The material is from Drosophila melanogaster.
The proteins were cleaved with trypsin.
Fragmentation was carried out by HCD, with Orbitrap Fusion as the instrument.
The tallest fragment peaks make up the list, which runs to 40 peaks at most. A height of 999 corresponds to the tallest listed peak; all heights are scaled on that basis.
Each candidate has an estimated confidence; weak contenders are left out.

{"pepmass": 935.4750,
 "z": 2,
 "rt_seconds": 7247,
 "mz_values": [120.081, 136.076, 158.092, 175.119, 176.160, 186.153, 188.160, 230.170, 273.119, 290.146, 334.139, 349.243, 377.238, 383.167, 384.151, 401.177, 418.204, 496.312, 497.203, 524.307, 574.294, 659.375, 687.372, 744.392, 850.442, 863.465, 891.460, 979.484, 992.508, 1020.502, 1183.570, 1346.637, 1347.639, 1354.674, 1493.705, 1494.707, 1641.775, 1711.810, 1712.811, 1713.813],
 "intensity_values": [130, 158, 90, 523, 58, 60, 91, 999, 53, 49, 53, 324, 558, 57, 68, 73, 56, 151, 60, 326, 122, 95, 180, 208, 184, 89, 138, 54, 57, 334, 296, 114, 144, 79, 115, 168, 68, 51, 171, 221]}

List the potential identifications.
[+229.1629]-FFYGFEYLGVQDR
Probability correct: 99%

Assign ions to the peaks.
{"immonium F": 120.081, "immonium Y": 136.076, "y1-NH3": 158.092, "y1": 175.119, "cleaved tag": 230.170, "y2-NH3": 273.119, "y2": 290.146, "int GFE": 334.139, "a1": 349.243, "b1": 377.238, "y3-NH3": 401.177, "y3": 418.204, "a2": 496.312, "int YGFE": 497.203, "b2": 524.307, "y5": 574.294, "a3": 659.375, "b3": 687.372, "b4": 744.392, "y7": 850.442, "a5": 863.465, "b5": 891.460, "y8": 979.484, "a6": 992.508, "b6": 1020.502, "b7": 1183.570, "y11": 1346.637, "y11 13C": 1347.639, "y12": 1493.705, "y12 13C": 1494.707}

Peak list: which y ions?
y1, y2, y3, y5, y7, y8, y11 and y12.